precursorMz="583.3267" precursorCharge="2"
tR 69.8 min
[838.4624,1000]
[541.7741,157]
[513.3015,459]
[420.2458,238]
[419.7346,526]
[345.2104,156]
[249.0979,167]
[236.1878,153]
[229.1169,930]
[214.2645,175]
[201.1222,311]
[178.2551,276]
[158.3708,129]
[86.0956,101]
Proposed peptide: VEVPEVPAPTK
Reliability: strong, 90%
Modified residues: none
Molecular formula: C53H88N12O17
Mass error: -0.2 ppm
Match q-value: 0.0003
Measured neutral mass: 1164.639 Da
Labelled peaks:
201.1222	a2
229.1169	b2
345.2104	y3
419.7346	y8++
513.3015	y5
838.4624	y8

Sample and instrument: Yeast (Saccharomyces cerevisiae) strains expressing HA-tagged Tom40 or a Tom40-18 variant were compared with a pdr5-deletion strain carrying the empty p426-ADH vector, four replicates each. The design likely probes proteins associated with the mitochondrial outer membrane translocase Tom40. Recorded for this sample: organism: Saccharomyces cerevisiae. Digestion was done with trypsin. Fragmentation was done with HCD.